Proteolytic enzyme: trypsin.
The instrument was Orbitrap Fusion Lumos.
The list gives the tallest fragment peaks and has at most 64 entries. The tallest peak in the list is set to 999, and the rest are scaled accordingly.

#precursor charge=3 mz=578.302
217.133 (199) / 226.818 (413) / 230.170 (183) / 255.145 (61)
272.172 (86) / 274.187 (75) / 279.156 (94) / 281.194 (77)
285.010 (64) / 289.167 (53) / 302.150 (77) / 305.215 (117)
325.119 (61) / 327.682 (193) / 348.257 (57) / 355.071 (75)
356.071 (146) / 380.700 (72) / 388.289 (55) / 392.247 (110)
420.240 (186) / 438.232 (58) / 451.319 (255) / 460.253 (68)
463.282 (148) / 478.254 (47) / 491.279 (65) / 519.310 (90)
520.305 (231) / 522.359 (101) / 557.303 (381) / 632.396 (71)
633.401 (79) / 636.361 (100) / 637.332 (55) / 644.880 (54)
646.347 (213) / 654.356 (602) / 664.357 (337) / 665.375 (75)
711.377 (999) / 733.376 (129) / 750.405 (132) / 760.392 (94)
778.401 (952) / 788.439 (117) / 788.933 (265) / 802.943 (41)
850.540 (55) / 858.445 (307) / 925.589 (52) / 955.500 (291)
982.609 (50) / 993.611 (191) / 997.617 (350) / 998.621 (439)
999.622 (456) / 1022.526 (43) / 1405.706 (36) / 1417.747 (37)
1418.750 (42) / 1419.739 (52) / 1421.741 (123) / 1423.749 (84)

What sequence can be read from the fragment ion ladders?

The precursor sits at m/z 578.302 with charge 3+, so the neutral mass is 1731.884 Da.

y series, C-terminal residue first, counted from water plus a proton (19.018):
y2 272.172: +253.154 = possibly P + R
y4 460.253: +188.081 = possibly G + M, or S + T
y5 557.303: +97.050 = P
y6 654.356: +97.053 = P
y7 711.377: +57.021 = G
y8 858.445: +147.068 = F
y9 955.500: +97.055 = P
From the end of the y ladder to the whole peptide (MH+): 777.39 = a stretch that the mass alone does not identify

Here is the b series, read from the N-terminus and starting from a proton (1.007):
b1 392.247: +391.240 = S with the terminal +304.21
b2 463.282: +71.035 = A
b3 520.305: +57.023 = G
b5 664.357: +144.052 = possibly G + S
b6 778.401: +114.044 = N
b8 1022.526: +244.125 = possibly F + P, or L/I + M

The steps fix (+304.21)-SAG{144.052}NPFGPP{188.081}{253.154}, where a mass stands for residues that they leave open.

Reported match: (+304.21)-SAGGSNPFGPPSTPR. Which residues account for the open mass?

GS weighs 144.053, for the gap of 144.052.
ST weighs 188.080, for the gap of 188.081.
PR weighs 253.154, for the gap of 253.154.
The peptide's calculated mass is 1731.886 Da.

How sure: 0.99
Fragment matches:
y2-17: 255.145
y2: 272.172
y5(2+): 279.156
PFG internal: 302.150
cleaved tag: 305.215
y6(2+): 327.682
b1: 392.247
y4: 460.253
b2: 463.282
y9(2+): 478.254
b3: 520.305
y5: 557.303
a5: 636.361
y6-17: 637.332
b5-18: 646.347
y6: 654.356
b5: 664.357
y7: 711.377
a6: 750.405
b6-18: 760.392
b6: 778.401
y8: 858.445
y9: 955.500
b8: 1022.526